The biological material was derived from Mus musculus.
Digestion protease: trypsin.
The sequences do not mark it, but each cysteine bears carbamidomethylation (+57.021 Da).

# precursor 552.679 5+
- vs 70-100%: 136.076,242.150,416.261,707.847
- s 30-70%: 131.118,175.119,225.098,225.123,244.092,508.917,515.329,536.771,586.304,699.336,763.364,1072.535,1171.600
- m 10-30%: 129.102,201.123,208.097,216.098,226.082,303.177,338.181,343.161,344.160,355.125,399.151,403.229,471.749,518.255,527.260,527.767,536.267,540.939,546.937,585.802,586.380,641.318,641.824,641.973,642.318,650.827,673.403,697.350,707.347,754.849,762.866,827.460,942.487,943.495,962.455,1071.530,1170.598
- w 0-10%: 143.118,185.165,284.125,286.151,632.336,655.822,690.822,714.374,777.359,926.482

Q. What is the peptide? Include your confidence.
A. SHIDKTLMLNEDKPADDYSAVLQR - secure

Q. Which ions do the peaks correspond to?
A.
136.076  Imm-Y
175.119  y1
225.098  b2
284.125  internal-PAD
286.151  y2-NH3
303.177  y2
338.181  b3
399.151  internal-PADD
416.261  y3
515.329  y4
536.267  y14^3
641.824  b11^2
641.973  b17^3
673.403  y6
690.822  b12-NH3^2
699.336  b12^2
926.482  b8
962.455  b17^2